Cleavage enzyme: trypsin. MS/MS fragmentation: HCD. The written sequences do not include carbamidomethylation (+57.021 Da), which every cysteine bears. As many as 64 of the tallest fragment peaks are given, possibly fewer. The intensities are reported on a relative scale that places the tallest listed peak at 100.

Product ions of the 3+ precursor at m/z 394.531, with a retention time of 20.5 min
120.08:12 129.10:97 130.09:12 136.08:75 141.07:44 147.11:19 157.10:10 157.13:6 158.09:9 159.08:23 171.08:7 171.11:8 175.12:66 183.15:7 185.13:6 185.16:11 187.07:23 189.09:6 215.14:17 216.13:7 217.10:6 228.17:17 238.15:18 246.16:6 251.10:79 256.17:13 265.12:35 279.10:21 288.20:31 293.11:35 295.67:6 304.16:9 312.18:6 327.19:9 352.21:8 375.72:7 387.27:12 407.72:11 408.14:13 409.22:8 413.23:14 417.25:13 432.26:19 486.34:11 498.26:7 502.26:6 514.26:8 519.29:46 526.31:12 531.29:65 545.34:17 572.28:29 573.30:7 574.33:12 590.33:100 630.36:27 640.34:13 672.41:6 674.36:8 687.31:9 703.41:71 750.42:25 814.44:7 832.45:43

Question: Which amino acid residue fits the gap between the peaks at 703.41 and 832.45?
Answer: A residue mass of 129.04, that of glutamate (E), matches the observed gap of 129.04.

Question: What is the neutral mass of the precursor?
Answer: It comes to 1180.571 Da, via (m/z − 1.00728) × 3.

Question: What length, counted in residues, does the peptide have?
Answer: 10 residues in total.

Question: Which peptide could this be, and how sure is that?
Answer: ADYEIASKER (confidence 99%)

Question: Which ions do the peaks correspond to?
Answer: 175.12: y1, 304.16: y2, 432.26: y3, 519.29: y4, 590.33: y5, 295.67: y5++, 703.41: y6, 352.21: y6++, 832.45: y7, 498.26: y8++, 187.07: b2, 158.09: y1-NH3, 502.26: y4-NH3, 573.30: y5-NH3, 814.44: y7-H2O, 407.72: y7-H2O++, 159.08: a2, 408.14: int(DYE), 136.08: immonium Y

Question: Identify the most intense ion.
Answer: The peak at m/z 590.33 comes from y5, that is, the last 5 residues (ASKER), charge 1+.

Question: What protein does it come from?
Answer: Putative RNA-binding protein Luc7-like 1 (LUC7L, Q9NQ29), residues 69 to 78.